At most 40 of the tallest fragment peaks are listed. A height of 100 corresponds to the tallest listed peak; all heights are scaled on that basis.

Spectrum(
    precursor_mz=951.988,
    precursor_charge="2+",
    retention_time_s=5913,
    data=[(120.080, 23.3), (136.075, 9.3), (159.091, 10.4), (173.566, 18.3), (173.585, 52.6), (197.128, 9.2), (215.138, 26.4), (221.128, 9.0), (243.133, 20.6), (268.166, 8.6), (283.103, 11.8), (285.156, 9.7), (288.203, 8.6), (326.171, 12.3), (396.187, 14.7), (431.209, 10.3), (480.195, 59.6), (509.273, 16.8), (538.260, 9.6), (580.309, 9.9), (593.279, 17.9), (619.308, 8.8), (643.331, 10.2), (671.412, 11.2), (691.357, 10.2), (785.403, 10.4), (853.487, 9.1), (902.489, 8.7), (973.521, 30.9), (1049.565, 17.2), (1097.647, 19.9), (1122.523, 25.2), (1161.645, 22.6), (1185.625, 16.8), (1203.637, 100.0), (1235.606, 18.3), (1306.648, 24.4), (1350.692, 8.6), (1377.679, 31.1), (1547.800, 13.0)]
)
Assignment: LGNAGIAALC[Methylthio]PGLLLPSC[Methylthio]K (99%)
Modifications: methylthio (MMTS) blocking on C10 and methylthio (MMTS) blocking on C18 | Formula: C82H143N21O22S4 | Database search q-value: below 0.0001 | Taxon: Mus musculus | Precursor neutral mass: 1901.961 Da | Residues the ladder does not order: L1-N3, G5-I6, P11-L14, P16-K19
Fragment matches: {"268.166": "PGL internal", "285.156": "b3", "396.187": "b5-NH3", "480.195": "y4", "509.273": "b6-NH3", "580.309": "b7-NH3", "593.279": "y5", "973.521": "y9", "1122.523": "y10", "1235.606": "y11", "1306.648": "y12", "1377.679": "y13", "1547.800": "y15"}

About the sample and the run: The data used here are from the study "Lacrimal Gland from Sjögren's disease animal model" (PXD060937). organism=Mus musculus. Recorded for this sample: material: lacrimal gland; strain: BALB/c; health: healthy control; time: 38 weeks of age; extract: urea lysate, S-Trap tryptic digest. The peptides come from proteins digested with trypsin. Fragmentation was carried out by HCD, with Orbitrap Fusion ETD as the instrument.